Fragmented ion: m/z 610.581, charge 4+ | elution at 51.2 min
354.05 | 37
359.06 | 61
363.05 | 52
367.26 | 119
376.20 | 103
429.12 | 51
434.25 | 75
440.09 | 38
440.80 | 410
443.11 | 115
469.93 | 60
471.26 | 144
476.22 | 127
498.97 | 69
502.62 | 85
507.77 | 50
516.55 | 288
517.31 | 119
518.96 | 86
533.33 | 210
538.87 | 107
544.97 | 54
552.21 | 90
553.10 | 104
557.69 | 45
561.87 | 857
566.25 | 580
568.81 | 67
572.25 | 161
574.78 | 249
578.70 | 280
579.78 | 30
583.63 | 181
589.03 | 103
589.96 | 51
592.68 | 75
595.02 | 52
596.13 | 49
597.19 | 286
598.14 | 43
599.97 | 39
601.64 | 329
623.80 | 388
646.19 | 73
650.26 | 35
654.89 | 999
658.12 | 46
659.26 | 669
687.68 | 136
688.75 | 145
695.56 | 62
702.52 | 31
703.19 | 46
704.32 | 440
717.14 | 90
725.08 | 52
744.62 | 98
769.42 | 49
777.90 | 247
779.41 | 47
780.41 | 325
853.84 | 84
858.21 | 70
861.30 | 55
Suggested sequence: (tmt)-HDAATC(cam)FVDAGNAFK(tmt)K(tmt) [confident]
Mods: a TMT 6/10/11-plex tag on the N-terminus, carbamidomethylation on C6, a TMT 6/10/11-plex tag on K15 and a TMT 6/10/11-plex tag on K16
Theoretical neutral mass: 2438.2985 Da
Share of listed intensity explained: 56%
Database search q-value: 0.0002
Taxon: Mus musculus
Precursor neutral mass: 2438.295 Da
Residues whose order the peaks leave open: D2-T5, N12-A13
What each peak is: b1 367.26, y1 376.20, y3 2+ 440.80, b6 2+ 443.11, y5 2+ 533.33, y6 2+ 561.87, b8 2+ 566.25, b9 2+ 623.80, y8 2+ 654.89, b10 2+ 659.26, b11 2+ 687.68, y9 2+ 704.32, y10 2+ 777.90, b13 2+ 780.41, b14 2+ 853.84, y11 2+ 858.21

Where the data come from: Origin (species): Mus musculus. Enzyme used for proteolysis: trypsin. The fragmentation method was CID. Fragment tolerance: 0.5 m/z.